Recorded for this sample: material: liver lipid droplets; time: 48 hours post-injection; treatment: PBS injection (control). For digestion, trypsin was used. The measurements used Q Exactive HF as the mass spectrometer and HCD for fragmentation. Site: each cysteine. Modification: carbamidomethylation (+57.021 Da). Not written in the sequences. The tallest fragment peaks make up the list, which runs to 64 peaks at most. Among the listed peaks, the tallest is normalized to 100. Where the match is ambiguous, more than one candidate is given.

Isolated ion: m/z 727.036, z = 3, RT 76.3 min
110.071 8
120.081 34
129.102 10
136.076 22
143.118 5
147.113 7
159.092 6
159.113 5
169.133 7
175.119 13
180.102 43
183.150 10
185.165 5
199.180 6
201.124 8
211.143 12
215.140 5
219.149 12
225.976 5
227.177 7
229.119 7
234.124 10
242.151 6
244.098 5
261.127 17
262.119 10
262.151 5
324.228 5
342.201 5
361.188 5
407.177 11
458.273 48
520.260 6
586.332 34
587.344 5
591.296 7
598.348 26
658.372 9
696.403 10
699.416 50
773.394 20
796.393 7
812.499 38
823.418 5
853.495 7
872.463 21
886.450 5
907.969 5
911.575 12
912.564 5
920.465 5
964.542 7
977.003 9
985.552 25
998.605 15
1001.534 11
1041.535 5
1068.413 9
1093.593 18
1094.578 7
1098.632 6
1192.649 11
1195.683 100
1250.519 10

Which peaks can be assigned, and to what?
  175.12 y1
  262.15 y2
  458.27 y4
  586.33 y5
  699.42 y6
  812.50 y7
  911.58 y8
  998.61 y9
  407.18 b3
  520.26 b4
  591.30 b5
  1068.41 b9
  1250.52 b11-H2O
  219.15 a2
  120.08 imm. F

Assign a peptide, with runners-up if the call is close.
VFCLASCDDLSVILQPVSR - firm

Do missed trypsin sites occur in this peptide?
There are none.

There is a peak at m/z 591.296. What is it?
Peak at m/z 591.296, assigned b5: the first 5 residues (VFCLA), charge 1+.

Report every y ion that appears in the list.
y1, y2, y4, y5, y6, y7, y8 and y9.

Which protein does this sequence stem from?
Transmembrane channel-like protein (SMAX5B_001796, A0A2U9BRD1), residues 1299 to 1317; it is shared, with other genes numbering 2.